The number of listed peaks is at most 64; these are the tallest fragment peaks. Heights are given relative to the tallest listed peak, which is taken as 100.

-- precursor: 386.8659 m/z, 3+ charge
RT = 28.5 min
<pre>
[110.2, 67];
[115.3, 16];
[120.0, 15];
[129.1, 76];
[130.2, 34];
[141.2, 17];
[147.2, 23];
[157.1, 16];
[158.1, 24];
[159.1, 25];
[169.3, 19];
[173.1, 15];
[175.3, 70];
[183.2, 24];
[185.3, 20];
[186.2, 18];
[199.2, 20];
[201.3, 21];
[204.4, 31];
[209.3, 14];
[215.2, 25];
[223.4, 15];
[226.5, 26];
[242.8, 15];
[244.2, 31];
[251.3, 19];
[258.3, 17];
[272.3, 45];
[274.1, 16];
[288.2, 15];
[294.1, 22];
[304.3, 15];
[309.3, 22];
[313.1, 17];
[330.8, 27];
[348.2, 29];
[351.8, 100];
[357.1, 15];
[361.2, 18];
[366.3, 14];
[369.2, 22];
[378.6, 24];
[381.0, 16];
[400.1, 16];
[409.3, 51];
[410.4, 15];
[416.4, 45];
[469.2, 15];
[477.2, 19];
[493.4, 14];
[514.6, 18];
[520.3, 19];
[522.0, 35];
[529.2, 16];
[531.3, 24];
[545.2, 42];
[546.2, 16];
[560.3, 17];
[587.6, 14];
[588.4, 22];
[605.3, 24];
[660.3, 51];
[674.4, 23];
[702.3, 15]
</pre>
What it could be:
#1 AGQLESGFPRP, 35%
#2 none of these, 65%
Measured neutral mass: 1157.576 Da
Peak labels: 120.0 -> imm. F | 129.1 -> b2 | 272.3 -> y2 | 330.8 -> y6++ | 369.2 -> y3 | 660.3 -> y6

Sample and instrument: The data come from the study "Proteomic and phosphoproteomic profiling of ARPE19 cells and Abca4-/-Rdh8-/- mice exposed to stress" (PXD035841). Species in the dataset: Homo sapiens and Mus musculus. Protease: trypsin. The instrument in this experiment was Orbitrap Fusion Lumos; ions were fragmented by HCD. Expect fragment mass errors of up to 0.5 m/z.